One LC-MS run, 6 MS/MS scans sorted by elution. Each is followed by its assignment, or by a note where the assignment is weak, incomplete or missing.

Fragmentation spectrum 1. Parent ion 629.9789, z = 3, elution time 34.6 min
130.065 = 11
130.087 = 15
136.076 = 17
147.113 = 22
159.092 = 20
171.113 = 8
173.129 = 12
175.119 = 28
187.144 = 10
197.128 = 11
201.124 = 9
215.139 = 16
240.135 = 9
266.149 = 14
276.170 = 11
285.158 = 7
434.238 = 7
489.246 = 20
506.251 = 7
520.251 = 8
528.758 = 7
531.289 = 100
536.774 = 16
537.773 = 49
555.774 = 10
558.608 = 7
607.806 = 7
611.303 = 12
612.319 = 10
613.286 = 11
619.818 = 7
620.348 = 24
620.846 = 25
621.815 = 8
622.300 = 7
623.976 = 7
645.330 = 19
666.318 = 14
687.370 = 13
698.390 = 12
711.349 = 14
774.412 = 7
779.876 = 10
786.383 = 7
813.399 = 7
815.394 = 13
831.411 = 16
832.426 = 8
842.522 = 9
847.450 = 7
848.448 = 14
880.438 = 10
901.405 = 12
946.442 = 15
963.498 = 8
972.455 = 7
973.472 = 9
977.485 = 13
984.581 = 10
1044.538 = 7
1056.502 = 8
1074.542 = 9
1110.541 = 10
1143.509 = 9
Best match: LTNHAEFKDWNPSTAR selected as M+1
Estimated confidence: 0.99
Molecular formula: C83H123N25O26 | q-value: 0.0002
Fragment annotation:
130.065 = 11 "?"
130.087 = 15 "?"
136.076 = 17 "?"
147.113 = 22 "?"
159.092 = 20 "Imm-W"
171.113 = 8 "?"
173.129 = 12 "?"
175.119 = 28 "y1"
187.144 = 10 "a2"
197.128 = 11 "b2-18"
201.124 = 9 "?"
215.139 = 16 "b2"
240.135 = 9 "?"
266.149 = 14 "y5^2+"
276.170 = 11 "internal FK"
285.158 = 7 "?"
434.238 = 7 "y4"
489.246 = 20 "?"
506.251 = 7 "?"
520.251 = 8 "b5-17"
528.758 = 7 "b9^2+"
531.289 = 100 "y5"
536.774 = 16 "?"
537.773 = 49 "y9^2+"
555.774 = 10 "?"
558.608 = 7 "?"
607.806 = 7 "?"
611.303 = 12 "y10^2+"
612.319 = 10 "?"
613.286 = 11 "b10-17^2+"
619.818 = 7 "?"
620.348 = 24 "?"
620.846 = 25 "?"
621.815 = 8 "?"
622.300 = 7 "?"
623.976 = 7 "p-17^3+"
645.330 = 19 "y6"
666.318 = 14 "b6"
687.370 = 13 "?"
698.390 = 12 "?"
711.349 = 14 "y12^2+"
774.412 = 7 "?"
779.876 = 10 "y13^2+"
786.383 = 7 "?"
813.399 = 7 "b7"
815.394 = 13 "?"
831.411 = 16 "y7"
832.426 = 8 "?"
842.522 = 9 "?"
847.450 = 7 "?"
848.448 = 14 "?"
880.438 = 10 "?"
901.405 = 12 "?"
946.442 = 15 "y8"
963.498 = 8 "?"
972.455 = 7 "?"
973.472 = 9 "?"
977.485 = 13 "?"
984.581 = 10 "?"
1044.538 = 7 "?"
1056.502 = 8 "b9"
1074.542 = 9 "y9"
1110.541 = 10 "?"
1143.509 = 9 "?"

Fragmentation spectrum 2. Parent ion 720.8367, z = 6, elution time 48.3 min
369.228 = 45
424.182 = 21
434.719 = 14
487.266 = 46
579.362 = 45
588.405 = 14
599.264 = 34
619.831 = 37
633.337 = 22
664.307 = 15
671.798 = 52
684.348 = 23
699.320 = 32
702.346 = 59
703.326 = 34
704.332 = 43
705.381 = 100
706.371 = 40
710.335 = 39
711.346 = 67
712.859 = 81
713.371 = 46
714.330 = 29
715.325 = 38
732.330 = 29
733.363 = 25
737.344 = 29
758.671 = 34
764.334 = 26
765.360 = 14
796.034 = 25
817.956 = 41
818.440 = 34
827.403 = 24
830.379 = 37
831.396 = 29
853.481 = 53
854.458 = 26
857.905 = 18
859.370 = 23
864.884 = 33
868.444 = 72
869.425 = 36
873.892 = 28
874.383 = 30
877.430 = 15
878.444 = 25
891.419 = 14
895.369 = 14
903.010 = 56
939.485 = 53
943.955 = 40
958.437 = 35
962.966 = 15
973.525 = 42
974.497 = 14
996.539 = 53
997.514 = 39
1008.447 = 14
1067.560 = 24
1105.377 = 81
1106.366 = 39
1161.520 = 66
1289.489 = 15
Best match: YLPHHSAHSSQLDADSWIENDSLSVDKHGDDQPDSSSLK selected as M+2
Estimated confidence: 0.55
Could also be: none of these (prob. 0.45)
Fragment annotation:
369.228 = 45 "?"
424.182 = 21 "?"
434.719 = 14 "?"
487.266 = 46 "?"
579.362 = 45 "?"
588.405 = 14 "?"
599.264 = 34 "?"
619.831 = 37 "?"
633.337 = 22 "?"
664.307 = 15 "?"
671.798 = 52 "?"
684.348 = 23 "?"
699.320 = 32 "?"
702.346 = 59 "?"
703.326 = 34 "?"
704.332 = 43 "?"
705.381 = 100 "?"
706.371 = 40 "?"
710.335 = 39 "?"
711.346 = 67 "?"
712.859 = 81 "?"
713.371 = 46 "?"
714.330 = 29 "?"
715.325 = 38 "y20^3+"
732.330 = 29 "?"
733.363 = 25 "y7"
737.344 = 29 "b13^2+"
758.671 = 34 "?"
764.334 = 26 "?"
765.360 = 14 "?"
796.034 = 25 "y22^3+"
817.956 = 41 "?"
818.440 = 34 "?"
827.403 = 24 "?"
830.379 = 37 "b15^2+"
831.396 = 29 "?"
853.481 = 53 "?"
854.458 = 26 "?"
857.905 = 18 "?"
859.370 = 23 "?"
864.884 = 33 "b16-18^2+"
868.444 = 72 "?"
869.425 = 36 "?"
873.892 = 28 "b16^2+"
874.383 = 30 "?"
877.430 = 15 "?"
878.444 = 25 "?"
891.419 = 14 "?"
895.369 = 14 "?"
903.010 = 56 "?"
939.485 = 53 "?"
943.955 = 40 "?"
958.437 = 35 "y9-18"
962.966 = 15 "?"
973.525 = 42 "?"
974.497 = 14 "?"
996.539 = 53 "?"
997.514 = 39 "?"
1008.447 = 14 "?"
1067.560 = 24 "?"
1105.377 = 81 "?"
1106.366 = 39 "?"
1161.520 = 66 "?"
1289.489 = 15 "?"

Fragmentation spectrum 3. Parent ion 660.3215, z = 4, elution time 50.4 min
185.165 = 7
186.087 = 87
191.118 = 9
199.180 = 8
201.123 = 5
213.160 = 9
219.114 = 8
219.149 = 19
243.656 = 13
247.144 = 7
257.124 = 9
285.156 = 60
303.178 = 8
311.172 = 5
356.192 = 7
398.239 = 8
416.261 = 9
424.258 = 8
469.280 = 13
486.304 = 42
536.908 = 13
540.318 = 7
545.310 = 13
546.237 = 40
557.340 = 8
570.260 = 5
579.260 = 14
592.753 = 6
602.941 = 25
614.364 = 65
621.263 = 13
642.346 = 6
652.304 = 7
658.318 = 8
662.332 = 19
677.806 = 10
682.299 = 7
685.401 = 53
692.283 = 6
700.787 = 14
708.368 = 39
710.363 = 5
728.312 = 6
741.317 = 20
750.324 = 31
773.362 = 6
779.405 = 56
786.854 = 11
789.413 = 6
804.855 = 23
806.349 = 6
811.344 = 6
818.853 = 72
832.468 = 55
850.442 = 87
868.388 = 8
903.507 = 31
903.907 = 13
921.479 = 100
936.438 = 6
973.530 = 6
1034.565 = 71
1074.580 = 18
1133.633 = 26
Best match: C[Pyro-carbamidomethyl]TYRPAM[Oxidation]EGPHTVHVAFAGAPITR
Estimated confidence: 0.35
Could also be: none of these (prob. 0.65)
Fragment annotation:
185.165 = 7 "?"
186.087 = 87 "?"
191.118 = 9 "?"
199.180 = 8 "?"
201.123 = 5 "?"
213.160 = 9 "?"
219.114 = 8 "?"
219.149 = 19 "?"
243.656 = 13 "y4^2+"
247.144 = 7 "?"
257.124 = 9 "?"
285.156 = 60 "?"
303.178 = 8 "?"
311.172 = 5 "?"
356.192 = 7 "?"
398.239 = 8 "?"
416.261 = 9 "?"
424.258 = 8 "?"
469.280 = 13 "y4-17"
486.304 = 42 "y4"
536.908 = 13 "?"
540.318 = 7 "y5-17"
545.310 = 13 "?"
546.237 = 40 "b14^3+"
557.340 = 8 "y5"
570.260 = 5 "?"
579.260 = 14 "b15^3+"
592.753 = 6 "?"
602.941 = 25 "b16^3+"
614.364 = 65 "y6"
621.263 = 13 "?"
642.346 = 6 "?"
652.304 = 7 "?"
658.318 = 8 "?"
662.332 = 19 "?"
677.806 = 10 "?"
682.299 = 7 "?"
685.401 = 53 "y7"
692.283 = 6 "b12-17^2+"
700.787 = 14 "b12^2+"
708.368 = 39 "?"
710.363 = 5 "?"
728.312 = 6 "?"
741.317 = 20 "b13-18^2+"
750.324 = 31 "b13^2+"
773.362 = 6 "?"
779.405 = 56 "?"
786.854 = 11 "?"
789.413 = 6 "?"
804.855 = 23 "?"
806.349 = 6 "?"
811.344 = 6 "?"
818.853 = 72 "b14^2+"
832.468 = 55 "y8"
850.442 = 87 "?"
868.388 = 8 "b15^2+"
903.507 = 31 "y9"
903.907 = 13 "b16^2+"
921.479 = 100 "?"
936.438 = 6 "?"
973.530 = 6 "?"
1034.565 = 71 "?"
1074.580 = 18 "?"
1133.633 = 26 "?"

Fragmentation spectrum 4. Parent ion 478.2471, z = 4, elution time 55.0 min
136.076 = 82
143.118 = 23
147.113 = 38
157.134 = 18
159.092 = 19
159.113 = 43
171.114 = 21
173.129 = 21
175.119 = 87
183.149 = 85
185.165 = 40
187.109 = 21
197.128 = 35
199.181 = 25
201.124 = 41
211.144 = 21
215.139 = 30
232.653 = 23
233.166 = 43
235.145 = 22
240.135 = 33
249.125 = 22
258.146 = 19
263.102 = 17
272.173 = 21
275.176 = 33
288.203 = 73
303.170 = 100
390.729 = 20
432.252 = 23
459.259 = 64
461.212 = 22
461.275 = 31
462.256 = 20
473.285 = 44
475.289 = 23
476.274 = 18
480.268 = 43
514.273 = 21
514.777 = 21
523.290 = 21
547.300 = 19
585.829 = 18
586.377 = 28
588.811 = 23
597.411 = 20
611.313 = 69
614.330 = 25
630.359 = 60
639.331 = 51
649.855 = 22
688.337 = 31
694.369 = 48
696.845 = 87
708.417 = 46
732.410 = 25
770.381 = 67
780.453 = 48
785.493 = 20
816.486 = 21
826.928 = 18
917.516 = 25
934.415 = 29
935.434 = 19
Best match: ASVLFDTMQHH[Carbamidomethyl]LALNR
Estimated confidence: 0.90
Molecular formula: C83H132N26O24S | Precursor mass error: -1.9 ppm | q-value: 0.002
Fragment annotation:
136.076 = 82 "?"
143.118 = 23 "?"
147.113 = 38 "?"
157.134 = 18 "?"
159.092 = 19 "?"
159.113 = 43 "?"
171.114 = 21 "?"
173.129 = 21 "?"
175.119 = 87 "y1"
183.149 = 85 "?"
185.165 = 40 "?"
187.109 = 21 "?"
197.128 = 35 "?"
199.181 = 25 "?"
201.124 = 41 "?"
211.144 = 21 "?"
215.139 = 30 "?"
232.653 = 23 "?"
233.166 = 43 "?"
235.145 = 22 "?"
240.135 = 33 "b3-18"
249.125 = 22 "?"
258.146 = 19 "b3"
263.102 = 17 "?"
272.173 = 21 "?"
275.176 = 33 "?"
288.203 = 73 "?"
303.170 = 100 "?"
390.729 = 20 "y6^2+"
432.252 = 23 "?"
459.259 = 64 "y7^2+"
461.212 = 22 "?"
461.275 = 31 "?"
462.256 = 20 "?"
473.285 = 44 "y4"
475.289 = 23 "?"
476.274 = 18 "?"
480.268 = 43 "?"
514.273 = 21 "?"
514.777 = 21 "y8-17^2+"
523.290 = 21 "y8^2+"
547.300 = 19 "?"
585.829 = 18 "?"
586.377 = 28 "y5"
588.811 = 23 "y9^2+"
597.411 = 20 "?"
611.313 = 69 "?"
614.330 = 25 "?"
630.359 = 60 "?"
639.331 = 51 "y10^2+"
649.855 = 22 "?"
688.337 = 31 "y11-17^2+"
694.369 = 48 "?"
696.845 = 87 "y11^2+"
708.417 = 46 "?"
732.410 = 25 "?"
770.381 = 67 "y12^2+"
780.453 = 48 "y6"
785.493 = 20 "?"
816.486 = 21 "?"
826.928 = 18 "y13^2+"
917.516 = 25 "y7"
934.415 = 29 "?"
935.434 = 19 "?"

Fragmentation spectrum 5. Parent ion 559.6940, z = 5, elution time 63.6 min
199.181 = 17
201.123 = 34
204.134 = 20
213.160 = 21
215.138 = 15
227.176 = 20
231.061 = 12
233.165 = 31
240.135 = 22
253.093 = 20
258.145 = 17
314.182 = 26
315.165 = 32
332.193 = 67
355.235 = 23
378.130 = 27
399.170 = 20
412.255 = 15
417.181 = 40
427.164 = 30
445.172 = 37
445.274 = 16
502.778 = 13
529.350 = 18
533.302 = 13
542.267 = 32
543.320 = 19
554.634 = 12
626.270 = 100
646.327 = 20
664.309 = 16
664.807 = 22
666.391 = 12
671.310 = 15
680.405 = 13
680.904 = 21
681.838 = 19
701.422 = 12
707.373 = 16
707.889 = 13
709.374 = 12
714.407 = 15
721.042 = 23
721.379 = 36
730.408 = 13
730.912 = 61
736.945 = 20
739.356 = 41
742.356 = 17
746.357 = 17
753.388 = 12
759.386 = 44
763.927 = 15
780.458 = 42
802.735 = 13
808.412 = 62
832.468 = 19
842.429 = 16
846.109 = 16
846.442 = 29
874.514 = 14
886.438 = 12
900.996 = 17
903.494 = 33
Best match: ASVLFDTMQHHLALNRDLSTPGLEK selected as M+1
Estimated confidence: 0.35
Could also be: none of these (prob. 0.65)
Fragment annotation:
199.181 = 17 "?"
201.123 = 34 "?"
204.134 = 20 "?"
213.160 = 21 "?"
215.138 = 15 "?"
227.176 = 20 "?"
231.061 = 12 "?"
233.165 = 31 "?"
240.135 = 22 "b3-18"
253.093 = 20 "?"
258.145 = 17 "b3"
314.182 = 26 "?"
315.165 = 32 "?"
332.193 = 67 "?"
355.235 = 23 "?"
378.130 = 27 "?"
399.170 = 20 "?"
412.255 = 15 "?"
417.181 = 40 "?"
427.164 = 30 "?"
445.172 = 37 "?"
445.274 = 16 "?"
502.778 = 13 "?"
529.350 = 18 "?"
533.302 = 13 "?"
542.267 = 32 "?"
543.320 = 19 "y5"
554.634 = 12 "?"
626.270 = 100 "?"
646.327 = 20 "?"
664.309 = 16 "?"
664.807 = 22 "?"
666.391 = 12 "?"
671.310 = 15 "?"
680.405 = 13 "?"
680.904 = 21 "?"
681.838 = 19 "b12-18^2+"
701.422 = 12 "?"
707.373 = 16 "?"
707.889 = 13 "?"
709.374 = 12 "?"
714.407 = 15 "?"
721.042 = 23 "y19^3+"
721.379 = 36 "y19^3+ M+1"
730.408 = 13 "?"
730.912 = 61 "?"
736.945 = 20 "?"
739.356 = 41 "?"
742.356 = 17 "?"
746.357 = 17 "?"
753.388 = 12 "?"
759.386 = 44 "y20^3+"
763.927 = 15 "y14^2+"
780.458 = 42 "?"
802.735 = 13 "?"
808.412 = 62 "y21^3+"
832.468 = 19 "y15^2+"
842.429 = 16 "?"
846.109 = 16 "y22^3+"
846.442 = 29 "y22^3+ M+1"
874.514 = 14 "?"
886.438 = 12 "?"
900.996 = 17 "y16^2+"
903.494 = 33 "?"

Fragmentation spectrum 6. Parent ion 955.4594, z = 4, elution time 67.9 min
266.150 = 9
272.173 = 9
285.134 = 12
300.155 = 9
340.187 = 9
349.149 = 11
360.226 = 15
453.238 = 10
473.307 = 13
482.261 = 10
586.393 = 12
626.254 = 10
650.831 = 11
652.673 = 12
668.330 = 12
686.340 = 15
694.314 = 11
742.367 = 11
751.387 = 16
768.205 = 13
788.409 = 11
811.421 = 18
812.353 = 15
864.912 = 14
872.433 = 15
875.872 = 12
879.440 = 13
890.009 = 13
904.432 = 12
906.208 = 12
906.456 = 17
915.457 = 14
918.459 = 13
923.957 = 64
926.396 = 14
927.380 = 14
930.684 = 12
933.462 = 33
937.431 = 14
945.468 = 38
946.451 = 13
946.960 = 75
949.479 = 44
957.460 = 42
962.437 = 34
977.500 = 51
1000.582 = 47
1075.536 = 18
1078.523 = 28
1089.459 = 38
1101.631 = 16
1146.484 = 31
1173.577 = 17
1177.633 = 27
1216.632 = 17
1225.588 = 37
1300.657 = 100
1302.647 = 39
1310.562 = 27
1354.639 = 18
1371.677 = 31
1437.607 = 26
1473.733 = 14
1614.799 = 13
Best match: HFPC[Carbamidomethyl]GNVNYGYQQQGLPLEAATAPGAGHYEDTILK selected as M+2
Estimated confidence: 0.90
Molecular formula: C170H250N46O53S | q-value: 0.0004
Fragment annotation:
266.150 = 9 "?"
272.173 = 9 "?"
285.134 = 12 "b2"
300.155 = 9 "?"
340.187 = 9 "internal PLE"
349.149 = 11 "internal GYQ"
360.226 = 15 "?"
453.238 = 10 "?"
473.307 = 13 "?"
482.261 = 10 "internal PLEAA"
586.393 = 12 "?"
626.254 = 10 "?"
650.831 = 11 "y12^2+"
652.673 = 12 "?"
668.330 = 12 "?"
686.340 = 15 "y13^2+"
694.314 = 11 "?"
742.367 = 11 "?"
751.387 = 16 "y22^3+"
768.205 = 13 "?"
788.409 = 11 "?"
811.421 = 18 "?"
812.353 = 15 "b7"
864.912 = 14 "?"
872.433 = 15 "y17^2+"
875.872 = 12 "b15^2+"
879.440 = 13 "?"
890.009 = 13 "?"
904.432 = 12 "?"
906.208 = 12 "?"
906.456 = 17 "?"
915.457 = 14 "?"
918.459 = 13 "?"
923.957 = 64 "?"
926.396 = 14 "b8"
927.380 = 14 "?"
930.684 = 12 "?"
933.462 = 33 "?"
937.431 = 14 "?"
945.468 = 38 "?"
946.451 = 13 "?"
946.960 = 75 "?"
949.479 = 44 "?"
957.460 = 42 "?"
962.437 = 34 "?"
977.500 = 51 "y19^2+"
1000.582 = 47 "?"
1075.536 = 18 "y9"
1078.523 = 28 "?"
1089.459 = 38 "b9"
1101.631 = 16 "?"
1146.484 = 31 "b10"
1173.577 = 17 "?"
1177.633 = 27 "?"
1216.632 = 17 "?"
1225.588 = 37 "?"
1300.657 = 100 "y12"
1302.647 = 39 "?"
1310.562 = 27 "?"
1354.639 = 18 "y13-17"
1371.677 = 31 "y13"
1437.607 = 26 "b12"
1473.733 = 14 "?"
1614.799 = 13 "y16"

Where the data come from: The study's record names Homo sapiens and Mus musculus. Experimental condition: strain: hiPSC-derived induced neurons; material: induced neurons; time: 3 weeks; extract: postsynaptic density fraction. The proteins had been digested by trypsin. The instrument was Q Exactive, and the fragmentation method was HCD.